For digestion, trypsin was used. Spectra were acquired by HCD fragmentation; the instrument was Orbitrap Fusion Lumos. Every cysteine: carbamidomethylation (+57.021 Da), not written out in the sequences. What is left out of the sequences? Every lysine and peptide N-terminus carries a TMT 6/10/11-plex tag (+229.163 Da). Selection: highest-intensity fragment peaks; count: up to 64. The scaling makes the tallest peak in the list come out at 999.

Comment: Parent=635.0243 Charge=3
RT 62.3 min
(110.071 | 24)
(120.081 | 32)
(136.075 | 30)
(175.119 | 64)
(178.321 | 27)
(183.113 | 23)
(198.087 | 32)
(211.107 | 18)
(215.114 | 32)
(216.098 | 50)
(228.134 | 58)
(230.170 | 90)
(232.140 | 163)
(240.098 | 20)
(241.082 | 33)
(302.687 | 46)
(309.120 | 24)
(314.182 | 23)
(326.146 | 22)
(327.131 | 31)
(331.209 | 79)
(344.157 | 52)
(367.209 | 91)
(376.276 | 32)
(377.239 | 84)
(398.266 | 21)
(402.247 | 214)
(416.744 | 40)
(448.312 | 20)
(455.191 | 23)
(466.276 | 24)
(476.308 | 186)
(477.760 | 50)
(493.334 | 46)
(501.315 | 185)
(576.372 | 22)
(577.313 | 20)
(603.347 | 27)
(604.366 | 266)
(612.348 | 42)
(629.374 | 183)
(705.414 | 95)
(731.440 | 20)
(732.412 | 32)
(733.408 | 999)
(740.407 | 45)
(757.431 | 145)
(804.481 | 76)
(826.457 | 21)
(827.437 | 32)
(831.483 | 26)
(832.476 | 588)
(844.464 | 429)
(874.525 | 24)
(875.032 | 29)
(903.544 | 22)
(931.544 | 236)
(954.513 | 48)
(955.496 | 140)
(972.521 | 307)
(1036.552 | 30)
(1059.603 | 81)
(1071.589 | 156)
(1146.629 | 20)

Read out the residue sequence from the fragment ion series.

The precursor, m/z 635.0243 with charge state 3+, has neutral mass 1902.051 Da.

y ladder (C-terminus first), start = water + proton (19.018):
y1 175.119: +156.101 = R
y2 232.140: +57.021 = G
y3 331.209: +99.069 = V
y4 402.247: +71.038 = A
y5 501.315: +99.068 = V
y6 629.374: +128.059 = Q
y7 757.431: +128.057 = Q
y8 844.464: +87.033 = S
y9 972.521: +128.057 = Q
y10 1071.589: +99.068 = V
Gap between the last y ion and the whole peptide (MH+): 831.47 = an unread stretch

b fragments, read from the N-terminus, starting with one proton (1.007):
b1 377.239: +376.232 = F with the terminal +229.16
b2 476.308: +99.069 = V
b3 604.366: +128.058 = Q
b4 733.408: +129.042 = E
b5 832.476: +99.068 = V
b6 931.544: +99.068 = V
b7 1059.603: +128.059 = Q
b8 1146.629: +87.026 = S

The peptide FVQEVVQSQQVAVGR is the match, with a theoretical mass of 1902.053 Da.

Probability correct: 99%
Labelled peaks:
m/z 175.119: y1
m/z 232.140: y2
m/z 331.209: y3
m/z 402.247: y4
m/z 501.315: y5
m/z 629.374: y6
m/z 757.431: y7
m/z 844.464: y8
m/z 972.521: y9
m/z 1071.589: y10
m/z 377.239: b1
m/z 476.308: b2
m/z 604.366: b3
m/z 733.408: b4
m/z 832.476: b5
m/z 931.544: b6
m/z 1059.603: b7
m/z 1146.629: b8
m/z 215.114: y2-NH3
m/z 314.182: y3-NH3
m/z 612.348: y6-NH3
m/z 740.407: y7-NH3
m/z 826.457: y8-H2O
m/z 827.437: y8-NH3
m/z 954.513: y9-H2O
m/z 955.496: y9-NH3
m/z 477.760: y9-H2O++
m/z 448.312: a2
m/z 576.372: a3
m/z 705.414: a4
m/z 804.481: a5
m/z 903.544: a6
m/z 198.087: internal QS-H2O
m/z 216.098: internal QS
m/z 228.134: internal VQ
m/z 326.146: internal QSQ-H2O
m/z 344.157: internal QSQ
m/z 120.081: imm(F)
m/z 230.170: intact tag